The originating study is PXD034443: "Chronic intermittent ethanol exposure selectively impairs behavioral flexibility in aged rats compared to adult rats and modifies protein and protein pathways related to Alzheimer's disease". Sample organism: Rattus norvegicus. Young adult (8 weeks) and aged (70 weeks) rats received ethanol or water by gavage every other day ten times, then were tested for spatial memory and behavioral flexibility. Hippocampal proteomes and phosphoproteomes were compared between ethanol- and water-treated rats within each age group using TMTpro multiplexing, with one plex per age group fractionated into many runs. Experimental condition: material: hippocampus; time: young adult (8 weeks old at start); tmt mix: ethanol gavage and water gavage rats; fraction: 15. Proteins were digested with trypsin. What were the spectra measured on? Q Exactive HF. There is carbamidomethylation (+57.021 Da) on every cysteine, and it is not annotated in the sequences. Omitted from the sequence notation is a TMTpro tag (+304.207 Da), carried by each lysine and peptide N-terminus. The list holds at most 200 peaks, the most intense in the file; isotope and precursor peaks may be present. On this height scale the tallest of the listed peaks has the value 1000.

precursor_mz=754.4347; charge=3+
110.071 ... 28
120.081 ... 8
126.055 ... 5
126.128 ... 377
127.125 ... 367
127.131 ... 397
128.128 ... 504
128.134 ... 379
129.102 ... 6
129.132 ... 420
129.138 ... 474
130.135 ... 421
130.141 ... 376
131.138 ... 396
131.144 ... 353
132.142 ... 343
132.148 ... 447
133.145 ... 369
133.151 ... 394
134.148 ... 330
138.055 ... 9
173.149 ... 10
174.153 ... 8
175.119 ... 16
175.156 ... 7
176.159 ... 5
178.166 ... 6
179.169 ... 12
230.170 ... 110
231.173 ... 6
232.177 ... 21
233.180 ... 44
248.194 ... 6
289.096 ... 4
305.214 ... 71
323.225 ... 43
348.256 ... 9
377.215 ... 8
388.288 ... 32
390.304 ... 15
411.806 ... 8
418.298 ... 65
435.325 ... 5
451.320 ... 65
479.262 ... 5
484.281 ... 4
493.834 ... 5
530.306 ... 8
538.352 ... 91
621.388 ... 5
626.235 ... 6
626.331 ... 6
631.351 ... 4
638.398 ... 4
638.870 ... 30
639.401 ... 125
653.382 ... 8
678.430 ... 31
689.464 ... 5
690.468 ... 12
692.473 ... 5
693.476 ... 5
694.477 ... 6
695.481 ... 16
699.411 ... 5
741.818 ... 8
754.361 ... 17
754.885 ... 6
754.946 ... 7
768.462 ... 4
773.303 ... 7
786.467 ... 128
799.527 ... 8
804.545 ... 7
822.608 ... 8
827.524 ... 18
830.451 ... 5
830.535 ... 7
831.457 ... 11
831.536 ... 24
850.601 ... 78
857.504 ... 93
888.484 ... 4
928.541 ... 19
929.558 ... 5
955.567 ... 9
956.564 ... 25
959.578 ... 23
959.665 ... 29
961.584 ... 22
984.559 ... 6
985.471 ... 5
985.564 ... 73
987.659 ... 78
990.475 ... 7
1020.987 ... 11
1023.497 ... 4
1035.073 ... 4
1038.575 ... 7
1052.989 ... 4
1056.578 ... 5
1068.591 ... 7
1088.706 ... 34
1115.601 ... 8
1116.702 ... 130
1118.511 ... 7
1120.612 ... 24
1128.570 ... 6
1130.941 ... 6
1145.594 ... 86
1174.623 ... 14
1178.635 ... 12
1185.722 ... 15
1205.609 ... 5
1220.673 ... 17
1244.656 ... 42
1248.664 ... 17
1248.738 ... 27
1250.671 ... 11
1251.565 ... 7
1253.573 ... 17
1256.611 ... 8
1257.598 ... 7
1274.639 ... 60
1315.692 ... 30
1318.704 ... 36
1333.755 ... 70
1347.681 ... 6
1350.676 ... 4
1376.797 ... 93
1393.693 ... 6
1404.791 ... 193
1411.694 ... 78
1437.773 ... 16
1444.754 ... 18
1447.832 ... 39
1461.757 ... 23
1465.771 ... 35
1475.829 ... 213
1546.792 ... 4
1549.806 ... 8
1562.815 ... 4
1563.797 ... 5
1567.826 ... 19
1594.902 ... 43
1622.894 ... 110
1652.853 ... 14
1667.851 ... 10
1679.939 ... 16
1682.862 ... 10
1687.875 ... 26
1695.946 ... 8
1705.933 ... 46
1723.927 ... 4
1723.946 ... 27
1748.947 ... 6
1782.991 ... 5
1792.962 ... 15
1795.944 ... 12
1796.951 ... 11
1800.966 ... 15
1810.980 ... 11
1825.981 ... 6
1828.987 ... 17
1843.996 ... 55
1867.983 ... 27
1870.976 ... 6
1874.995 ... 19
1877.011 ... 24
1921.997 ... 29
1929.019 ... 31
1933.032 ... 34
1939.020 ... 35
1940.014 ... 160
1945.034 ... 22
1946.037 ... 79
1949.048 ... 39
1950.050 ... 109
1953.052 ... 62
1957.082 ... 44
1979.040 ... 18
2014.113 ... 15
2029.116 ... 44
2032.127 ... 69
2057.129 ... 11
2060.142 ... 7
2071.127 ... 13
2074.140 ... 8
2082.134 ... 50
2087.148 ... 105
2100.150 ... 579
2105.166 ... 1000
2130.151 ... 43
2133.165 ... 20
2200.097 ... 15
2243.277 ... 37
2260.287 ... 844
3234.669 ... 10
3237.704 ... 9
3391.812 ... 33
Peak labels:
110.071 immonium H
120.081 immonium F
126.128 reporter ion
127.125 reporter ion
127.131 reporter ion
128.128 reporter ion
128.134 reporter ion
129.132 reporter ion
129.138 reporter ion
130.135 reporter ion
130.141 reporter ion
131.138 reporter ion
131.144 reporter ion
132.142 reporter ion
132.148 reporter ion
133.145 reporter ion
133.151 reporter ion
134.148 reporter ion
289.096 internal-CGA
305.214 intact tag
390.304 a1
418.298 b1
451.320 y1
484.281 y7-H2O++
538.352 y2
621.388 y3-H2O
638.870 b5++
639.401 y3
699.411 internal-KHE
768.462 y4-H2O
786.467 y4
822.608 a2
850.601 b2
857.504 y5
928.541 y6
959.665 a3
985.564 y7
987.659 b3
1088.706 a4
1116.702 b4
1128.570 y8-NH3
1145.594 y8
1274.639 y9
1333.755 b6
1376.797 a7
1393.693 y10-H2O
1404.791 b7
1411.694 y10
1447.832 a8
1475.829 b8
1594.902 a9
1622.894 b9
1695.946 a10
1705.933 b10-H2O
1723.946 b10
1782.991 a11
1792.962 b11-H2O
1810.980 b11
1825.981 y11-H2O
1843.996 y11
Sequence: LKHECGAAFTSK
Match confidence: 99%
Chemical formula: C82[13C]21H168N20[15N]6O27S
Error: +0.1 ppm
Matched intensity: 63%
Backbone bonds with an ion: 11 of 11
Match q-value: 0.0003
Precursor neutral mass: 2260.282 Da